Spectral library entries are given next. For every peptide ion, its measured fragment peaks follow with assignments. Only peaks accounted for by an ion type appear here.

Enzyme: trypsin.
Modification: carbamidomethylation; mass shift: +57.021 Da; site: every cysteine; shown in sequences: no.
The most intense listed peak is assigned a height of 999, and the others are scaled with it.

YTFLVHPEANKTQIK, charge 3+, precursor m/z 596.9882
pk 237.12 40 = a2+
pk 265.12 75 = b2+
pk 362.21 28 = int TFL
pk 394.17 61 = b3-H2O+
pk 497.28 90 = int FLVH
pk 574.31 25 = y10-H2O++
pk 574.81 40 = y10-NH3++
pk 583.31 117 = y10++
pk 689.39 72 = y12++
pk 689.89 97 = y12++ isotope
pk 802.47 36 = y7+
pk 1028.57 156 = y9+
pk 1165.61 219 = y10+
pk 1264.69 154 = y11+
pk 1524.84 999 = y13+
pk 1607.88 56 = y14-H2O+
pk 1625.89 348 = y14+
pk 1788.94 231 = precursor+
Match probability: 0.99